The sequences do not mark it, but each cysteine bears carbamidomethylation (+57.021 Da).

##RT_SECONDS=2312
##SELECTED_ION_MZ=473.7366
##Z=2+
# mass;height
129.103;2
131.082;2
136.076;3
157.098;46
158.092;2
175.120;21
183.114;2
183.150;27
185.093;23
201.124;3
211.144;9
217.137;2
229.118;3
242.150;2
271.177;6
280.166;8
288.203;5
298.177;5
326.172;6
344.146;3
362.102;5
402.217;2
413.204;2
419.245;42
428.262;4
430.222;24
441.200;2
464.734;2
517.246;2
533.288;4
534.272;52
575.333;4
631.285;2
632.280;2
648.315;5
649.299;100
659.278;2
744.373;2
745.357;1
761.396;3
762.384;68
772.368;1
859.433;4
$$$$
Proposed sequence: SPLDN[+0.9840]MIR (confidence 99%)
Molecular formula: C39H67N11O14S
Backbone bonds with an ion: 7 of 7
Protein's organism: Homo sapiens
Peak annotations: 157.098 a2, 158.092 y1-NH3, 175.120 y1, 183.150 internal-PL-CO, 185.093 b2, 201.124 internal-LD-CO, 211.144 internal-PL, 229.118 internal-LD, 271.177 y2-NH3, 280.166 b3-H2O, 288.203 y2, 298.177 b3, 326.172 internal-PLD, 344.146 internal-LDN[+0.9840], 362.102 internal-DN[+0.9840]M, 402.217 y3-NH3, 413.204 b4, 419.245 y3, 430.222 y7(2+), 441.200 internal-PLDN[+0.9840], 464.734 precursor-H2O(2+), 517.246 y4-NH3, 534.272 y4, 631.285 y5-H2O, 649.299 y5, 659.278 b6, 744.373 y6-H2O, 745.357 y6-NH3, 762.384 y6, 859.433 y7

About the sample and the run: Species of origin: Homo sapiens. The digesting enzyme was trypsin. These are HCD spectra.